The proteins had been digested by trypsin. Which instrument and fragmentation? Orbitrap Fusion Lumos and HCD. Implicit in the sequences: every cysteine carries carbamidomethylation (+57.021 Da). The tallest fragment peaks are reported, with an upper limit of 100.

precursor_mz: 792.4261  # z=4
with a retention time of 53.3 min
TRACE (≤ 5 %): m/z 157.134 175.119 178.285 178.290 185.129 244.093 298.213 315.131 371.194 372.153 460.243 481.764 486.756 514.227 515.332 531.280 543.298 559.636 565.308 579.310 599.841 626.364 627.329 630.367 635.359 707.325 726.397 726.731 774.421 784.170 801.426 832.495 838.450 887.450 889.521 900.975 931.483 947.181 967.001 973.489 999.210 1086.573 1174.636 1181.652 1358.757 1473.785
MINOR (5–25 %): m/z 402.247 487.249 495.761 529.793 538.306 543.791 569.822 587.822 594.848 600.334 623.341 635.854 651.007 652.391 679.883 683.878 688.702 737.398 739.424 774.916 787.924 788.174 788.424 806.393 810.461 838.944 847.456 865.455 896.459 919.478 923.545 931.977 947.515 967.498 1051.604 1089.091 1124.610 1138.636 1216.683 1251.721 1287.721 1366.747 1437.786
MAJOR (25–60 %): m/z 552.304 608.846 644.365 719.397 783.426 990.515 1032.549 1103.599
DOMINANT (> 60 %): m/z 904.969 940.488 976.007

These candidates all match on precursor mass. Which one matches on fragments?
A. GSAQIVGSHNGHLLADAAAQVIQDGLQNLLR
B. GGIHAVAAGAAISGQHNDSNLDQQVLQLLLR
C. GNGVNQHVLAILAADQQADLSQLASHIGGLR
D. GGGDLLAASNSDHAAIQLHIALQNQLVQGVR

GNGVNQHVLAILAADQQADLSQLASHIGGLR (C).

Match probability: 0.99
Matched peaks: 175.12 y1, 402.25 y4, 515.33 y5, 652.39 y6, 739.42 y7, 810.46 y8, 923.55 y9, 1051.60 y10, 1138.64 y11, 569.82 y11++, 1251.72 y12, 626.36 y12++, 1366.75 y13, 683.88 y13++, 1437.79 y14, 719.40 y14++, 783.43 y15++, 847.46 y16++, 565.31 y16+++, 904.97 y17++, 940.49 y18++, 627.33 y18+++, 976.01 y19++, 651.01 y19+++, 1032.55 y20++, 688.70 y20+++, 1089.09 y21++, 726.40 y21+++, 1124.61 y22++, 947.18 y27+++, 999.21 y29+++, 707.33 b7, 806.39 b8, 919.48 b9, 460.24 b9++, 990.52 b10, 495.76 b10++, 1103.60 b11, 552.30 b11++, 1216.68 b12, 608.85 b12++, 1287.72 b13, 644.37 b13++, 1358.76 b14, 679.88 b14++, 1473.79 b15, 737.40 b15++, 801.43 b16++, 865.46 b17++, 900.98 b18++, 635.36 y6-NH3, 774.42 y15-H2O++, 774.92 y15-NH3++, 838.45 y16-H2O++, 838.94 y16-NH3++, 896.46 y17-NH3++, 931.48 y18-H2O++, 931.98 y18-NH3++, 967.00 y19-H2O++, 967.50 y19-NH3++, 973.49 b10-NH3, 486.76 b10-H2O++, 487.25 b10-NH3++, 1086.57 b11-NH3, 543.30 b11-H2O++, 543.79 b11-NH3++, 599.84 b12-H2O++, 600.33 b12-NH3++, 635.85 b13-NH3++, 787.92 precursor-H2O++++, 788.17 precursor-NH3++++, 157.13 int LA-CO, 185.13 int LA, 244.09 int DQ, 298.21 int LAI, 315.13 int ADQ, 371.19 int LAAD, 372.15 int DQQ, 726.73 y21+++ isotope, 788.42 precursor-NH3++++ isotope, 947.52 y27+++ isotope